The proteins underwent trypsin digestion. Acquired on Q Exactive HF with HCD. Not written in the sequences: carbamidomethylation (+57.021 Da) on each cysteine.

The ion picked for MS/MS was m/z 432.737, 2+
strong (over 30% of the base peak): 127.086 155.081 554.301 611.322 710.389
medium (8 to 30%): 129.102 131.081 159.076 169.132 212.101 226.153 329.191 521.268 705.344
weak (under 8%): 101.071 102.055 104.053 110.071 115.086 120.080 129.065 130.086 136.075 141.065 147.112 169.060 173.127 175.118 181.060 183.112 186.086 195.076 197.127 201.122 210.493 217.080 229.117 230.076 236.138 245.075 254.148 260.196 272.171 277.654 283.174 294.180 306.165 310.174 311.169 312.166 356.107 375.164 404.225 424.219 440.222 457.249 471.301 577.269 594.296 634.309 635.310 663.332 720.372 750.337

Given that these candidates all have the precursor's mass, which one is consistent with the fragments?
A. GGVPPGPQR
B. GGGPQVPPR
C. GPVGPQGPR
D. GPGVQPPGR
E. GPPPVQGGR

C
Counting the matched b and y ions gives 6 for A, 3 for B, 13 for C, 9 for D and 4 for E.

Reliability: 0.99
What each peak is: y6 = 611.322, b2 = 155.081, a2 = 127.086, y7 = 710.389, y5 = 554.301, a3 = 226.153, internal PV-CO = 169.132, y3 = 329.191, b3-H2O = 236.138, y8^2 = 404.225, b3 = 254.148, y1 = 175.118, b4 = 311.169, y6-NH3 = 594.296, parent-NH3^2 = 424.219, y5^2 = 277.654, internal PV = 197.127, a4 = 283.174, y4 = 457.249, y2 = 272.171, y3-NH3 = 312.166, imm. Q = 101.071, internal QG = 186.086, y6^2 = 306.165, y4-NH3 = 440.222